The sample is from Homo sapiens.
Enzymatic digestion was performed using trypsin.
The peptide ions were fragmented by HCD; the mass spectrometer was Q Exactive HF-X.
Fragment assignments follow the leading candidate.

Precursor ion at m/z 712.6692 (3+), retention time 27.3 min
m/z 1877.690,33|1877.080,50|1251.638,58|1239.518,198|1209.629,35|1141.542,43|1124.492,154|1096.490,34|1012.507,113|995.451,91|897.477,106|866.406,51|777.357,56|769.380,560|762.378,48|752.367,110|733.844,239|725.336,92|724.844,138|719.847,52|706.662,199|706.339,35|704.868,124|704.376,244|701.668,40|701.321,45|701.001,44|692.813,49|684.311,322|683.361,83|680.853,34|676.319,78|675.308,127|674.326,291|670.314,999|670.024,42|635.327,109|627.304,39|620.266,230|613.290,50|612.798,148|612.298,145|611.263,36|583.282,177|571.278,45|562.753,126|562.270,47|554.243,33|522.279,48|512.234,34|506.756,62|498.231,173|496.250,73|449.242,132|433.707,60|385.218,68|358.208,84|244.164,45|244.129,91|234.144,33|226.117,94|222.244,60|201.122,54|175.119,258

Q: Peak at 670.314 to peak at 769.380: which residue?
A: The gap equals 99.066 and corresponds to valine (V), which has a residue mass of 99.068.

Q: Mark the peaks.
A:
y6 670.314
y7 769.380
b11^2+ 684.311
y17^3+ 674.326
y1 175.119
b12^2+ 733.844
b10^2+ 620.266
p-18^3+ 706.662
b10 1239.518
y5 583.282
b8^2+ 498.231
b9 1124.492
b12-18^2+ 724.844
y8^2+ 449.242
b11-18^2+ 675.308
b9^2+ 562.753
y9 1012.507
b6 752.367
y8 897.477
b12-17^2+ 725.336
b8 995.451
int(DK) 244.129
y4 496.250
b3 385.218
y9^2+ 506.756
b7^2+ 433.707
b13^2+ 777.357
a2 201.122
b7 866.406
y12^2+ 692.813
b4 522.279
y10-18^2+ 562.270
y10^2+ 571.278
y10 1141.542
b10-18^2+ 611.263
b9-17^2+ 554.243

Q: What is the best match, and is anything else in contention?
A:
- DLRHTENEEDKVSSSSFR, probability 0.99